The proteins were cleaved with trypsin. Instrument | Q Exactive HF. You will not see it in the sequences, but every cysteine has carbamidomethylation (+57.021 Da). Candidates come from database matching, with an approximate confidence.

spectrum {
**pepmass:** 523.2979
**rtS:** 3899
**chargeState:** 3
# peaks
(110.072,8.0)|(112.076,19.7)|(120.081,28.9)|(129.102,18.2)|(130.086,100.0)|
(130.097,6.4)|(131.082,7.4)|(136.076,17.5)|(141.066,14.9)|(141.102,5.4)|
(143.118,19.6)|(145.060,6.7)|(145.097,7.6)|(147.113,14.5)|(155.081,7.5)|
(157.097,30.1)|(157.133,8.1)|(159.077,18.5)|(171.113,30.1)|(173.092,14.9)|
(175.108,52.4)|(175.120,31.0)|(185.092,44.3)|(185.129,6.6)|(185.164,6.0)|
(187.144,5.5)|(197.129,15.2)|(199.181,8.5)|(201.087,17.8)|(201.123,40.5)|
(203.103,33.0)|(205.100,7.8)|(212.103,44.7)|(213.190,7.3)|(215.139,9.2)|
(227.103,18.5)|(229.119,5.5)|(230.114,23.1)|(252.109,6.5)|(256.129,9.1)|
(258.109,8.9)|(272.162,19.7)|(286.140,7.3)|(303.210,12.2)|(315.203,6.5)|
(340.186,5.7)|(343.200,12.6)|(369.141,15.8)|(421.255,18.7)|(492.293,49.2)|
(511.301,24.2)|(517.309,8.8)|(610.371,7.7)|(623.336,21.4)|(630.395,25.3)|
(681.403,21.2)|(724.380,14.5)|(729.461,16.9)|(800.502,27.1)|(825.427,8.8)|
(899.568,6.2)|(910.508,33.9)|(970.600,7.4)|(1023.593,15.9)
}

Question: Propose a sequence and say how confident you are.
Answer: {"TTASALLTQAVHNLK": "very strong"}

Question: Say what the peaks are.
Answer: 110.072 is imm H; 129.102 is y1-H2O+; 130.086 is y1-NH3+; 147.113 is y1+; 175.108 is a2+; 185.092 is b2-H2O+; 203.103 is b2+; 212.103 is int ASA-H2O; 230.114 is int ASA; 256.129 is b3-H2O+; 272.162 is int SAL; 343.200 is int LTQ; 511.301 is y4+; 610.371 is y5+; 681.403 is y6+; 910.508 is y8+; 1023.593 is y9+
Another precursor seems to contribute: GSGTQEIATTMAFVR (3+), giving 145.060 is b2+; 175.120 is y1+; 421.255 is y3+; 492.293 is y4+; 623.336 is y5+; 724.380 is y6+; 825.427 is y7+